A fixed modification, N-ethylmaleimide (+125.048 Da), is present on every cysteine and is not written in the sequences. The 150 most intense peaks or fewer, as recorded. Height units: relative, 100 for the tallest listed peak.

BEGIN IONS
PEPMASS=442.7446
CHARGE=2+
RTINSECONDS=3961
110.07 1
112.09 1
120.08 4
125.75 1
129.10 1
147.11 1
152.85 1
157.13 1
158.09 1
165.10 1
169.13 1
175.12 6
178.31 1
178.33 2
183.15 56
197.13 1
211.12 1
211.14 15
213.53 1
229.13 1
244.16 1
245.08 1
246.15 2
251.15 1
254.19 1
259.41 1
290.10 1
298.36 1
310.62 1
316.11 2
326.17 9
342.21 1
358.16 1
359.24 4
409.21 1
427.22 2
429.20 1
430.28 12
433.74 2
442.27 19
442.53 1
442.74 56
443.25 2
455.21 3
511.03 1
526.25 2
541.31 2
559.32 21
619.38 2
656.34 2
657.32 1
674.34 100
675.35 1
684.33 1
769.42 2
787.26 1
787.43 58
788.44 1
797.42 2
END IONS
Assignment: PLDEALAR (prob. 0.99)
Mods: none; Theoretical neutral mass: 883.4763 Da; Precursor error: -1.9 ppm; Cleavages seen: 7 of 7; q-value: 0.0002; Observed mass: 883.475 Da; Residues the ladder does not order: none
Assignments:
175.12  y1
246.15  y2
359.24  y3
430.28  y4
559.32  y5
674.34  y6
787.43  y7
211.14  b2
326.17  b3
455.21  b4
526.25  b5
158.09  y1-NH3
229.13  y2-NH3
342.21  y3-NH3
541.31  y5-H2O
656.34  y6-H2O
657.32  y6-NH3
769.42  y7-H2O
183.15  a2
427.22  a4
433.74  prec-H2O^2
442.74  prec^2
245.08  int(DE)
316.11  int(DEA)
358.16  int(LDE)
429.20  int(LDEA)
112.09  imm(R-NH3)
443.25  prec^2 13C
675.35  y6 13C
788.44  y7 13C

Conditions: The study's record names Yarrowia lipolytica and Rhodotorula toruloides. Conditions of this sample: strain: IFO0880; material: cells; method: label-free data-dependent acquisition, Orbitrap Fusion Lumos. The digestion used trypsin. Which fragmentation method? HCD.